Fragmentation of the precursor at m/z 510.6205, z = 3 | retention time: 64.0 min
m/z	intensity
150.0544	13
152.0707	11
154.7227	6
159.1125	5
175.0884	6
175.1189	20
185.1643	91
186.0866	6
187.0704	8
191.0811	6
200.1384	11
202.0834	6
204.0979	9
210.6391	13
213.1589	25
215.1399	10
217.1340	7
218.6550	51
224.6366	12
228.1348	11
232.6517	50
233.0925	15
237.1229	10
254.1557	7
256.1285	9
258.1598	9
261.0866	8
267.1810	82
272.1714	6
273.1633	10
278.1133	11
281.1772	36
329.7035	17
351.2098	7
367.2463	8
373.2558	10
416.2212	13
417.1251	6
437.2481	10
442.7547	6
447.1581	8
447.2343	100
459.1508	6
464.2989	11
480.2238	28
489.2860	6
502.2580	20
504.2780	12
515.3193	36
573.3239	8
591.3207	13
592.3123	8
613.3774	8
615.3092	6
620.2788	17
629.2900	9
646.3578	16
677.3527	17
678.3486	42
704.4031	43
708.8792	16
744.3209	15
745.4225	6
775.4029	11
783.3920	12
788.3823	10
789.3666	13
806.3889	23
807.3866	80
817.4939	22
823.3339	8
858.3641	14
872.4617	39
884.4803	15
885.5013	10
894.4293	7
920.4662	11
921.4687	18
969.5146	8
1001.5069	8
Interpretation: LPRPPPPEMPASLK
Confidence: 0.99
Mods: none
Molecular formula: C70H116N18O18S
Calculated mass: 1528.8436 Da
Precursor error: -2.5 ppm
Explained intensity: 22%
Bond coverage: 9 of 13
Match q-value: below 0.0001
Precursor neutral mass: 1528.840 Da
Assigned peaks: b3-H2O(2+) at 175.1189, b4(2+) at 232.6517, int. PAS at 256.1285, y5(2+) at 258.1598, b5-H2O(2+) at 272.1714, b5(2+) at 281.1772, b6(2+) at 329.7035, b3 at 367.2463, b8(2+) at 442.7547, b4 at 464.2989, y5 at 515.3193, b11(2+) at 592.3123, y6 at 646.3578, y13(2+) at 708.8792, y7 at 775.4029, y8 at 872.4617, y9 at 969.5146

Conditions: Source species: Cricetulus griseus. Recorded for this sample: strain: CHO-K1 (monoclonal antibody producing); material: cells; medium: SFM-II; treatment: 37 °C (no shift). Proteolysis: trypsin. MS instrument: Orbitrap Eclipse | fragmentation: HCD.